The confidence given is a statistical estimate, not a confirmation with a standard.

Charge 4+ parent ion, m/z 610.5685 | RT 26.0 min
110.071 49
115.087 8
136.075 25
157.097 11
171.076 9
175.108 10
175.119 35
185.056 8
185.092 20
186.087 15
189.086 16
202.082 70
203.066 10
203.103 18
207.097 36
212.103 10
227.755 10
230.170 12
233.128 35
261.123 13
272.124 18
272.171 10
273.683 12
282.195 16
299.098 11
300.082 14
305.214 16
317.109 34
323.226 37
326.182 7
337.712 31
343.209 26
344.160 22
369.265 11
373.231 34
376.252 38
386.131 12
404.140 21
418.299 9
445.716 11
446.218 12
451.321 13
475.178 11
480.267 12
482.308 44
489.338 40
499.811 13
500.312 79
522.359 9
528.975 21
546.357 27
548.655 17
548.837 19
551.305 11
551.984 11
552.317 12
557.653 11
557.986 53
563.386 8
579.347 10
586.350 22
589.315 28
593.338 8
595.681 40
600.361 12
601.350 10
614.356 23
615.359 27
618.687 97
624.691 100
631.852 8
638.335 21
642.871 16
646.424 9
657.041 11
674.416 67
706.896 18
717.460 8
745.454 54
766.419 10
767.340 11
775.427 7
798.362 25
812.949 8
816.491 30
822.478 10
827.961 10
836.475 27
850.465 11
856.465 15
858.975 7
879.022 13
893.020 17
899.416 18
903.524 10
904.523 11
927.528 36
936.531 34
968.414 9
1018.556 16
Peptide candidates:
* (tmtpro)-K(tmtpro)FDPMGQQTC(cam)SAHPAR - secure, 99%
Molecular formula: C92[13C]14H169N27[15N]4O30S2
Calculated mass: 2438.2444 Da
Mass error: +0.2 ppm
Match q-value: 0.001
Protein match: H/ACA ribonucleoprotein complex subunit 3 (NOP10, Q9NPE3)
Position in protein: 19-34
Neutral mass: 2438.245 Da
Peak labels:
175.12: y_1 +R
343.21: y_3 +PA
480.27: y_4 +H
551.31: y_5 +A
638.34: y_6 +S
798.36: y_7 +C(cam)
899.42: y_8 +T
369.27: b_1++ +(tmtpro)-K(tmtpro)
500.31: b_3++ +FD
548.84: b_4++ +P
614.36: b_5++ +M
642.87: b_6++ +G
706.90: b_7++ +Q
326.18: y_3-NH3
110.07: immonium H
305.21: tag ion

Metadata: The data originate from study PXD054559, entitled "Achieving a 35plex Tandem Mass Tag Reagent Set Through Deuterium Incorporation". The origin of the sample is Homo sapiens. Sample details: material: cells. Protease used: trypsin. The fragments were produced by HCD.